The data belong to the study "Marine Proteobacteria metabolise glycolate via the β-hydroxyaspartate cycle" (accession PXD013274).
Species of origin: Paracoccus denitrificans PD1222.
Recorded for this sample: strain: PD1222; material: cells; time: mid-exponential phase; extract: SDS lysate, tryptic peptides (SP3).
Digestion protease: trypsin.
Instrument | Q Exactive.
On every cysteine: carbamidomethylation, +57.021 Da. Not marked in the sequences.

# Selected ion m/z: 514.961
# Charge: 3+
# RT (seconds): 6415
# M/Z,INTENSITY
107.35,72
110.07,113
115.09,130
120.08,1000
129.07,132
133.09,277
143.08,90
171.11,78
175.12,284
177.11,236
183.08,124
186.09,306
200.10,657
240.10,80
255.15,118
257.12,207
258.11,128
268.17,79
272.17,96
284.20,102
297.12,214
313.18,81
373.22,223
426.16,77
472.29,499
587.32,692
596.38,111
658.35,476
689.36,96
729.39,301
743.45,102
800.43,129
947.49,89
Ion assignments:
- 175.12: y1+ +R
- 272.17: y2+ +P
- 373.22: y3+ +T
- 472.29: y4+ +V
- 587.32: y5+ +D
- 658.35: y6+ +A
- 729.39: y7+ +A
- 800.43: y8+ +A
- 947.49: y9+ +F
- 200.10: b2+ +AQ
- 313.18: b3+ +L
- 596.38: b6+ +LGL
- 743.45: b7+ +F
- 255.15: y2-NH3+
- 183.08: b2-NH3+
- 115.09: AA-CO internal
- 143.08: AA internal
- 171.11: LG internal
- 258.11: AAD internal
- 284.20: LLG internal
- 120.08: immonium F
Match: AQLLGLFAAADVTPR - 0.99
Modifications: none; Explained intensity: 74%; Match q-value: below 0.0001; Protein: Arsenate reductase (Pden_2271, A1B4B9); Protein positions: 40-54; Taxon: Paracoccus denitrificans; Order taken from the database: A1-Q2, L4-L6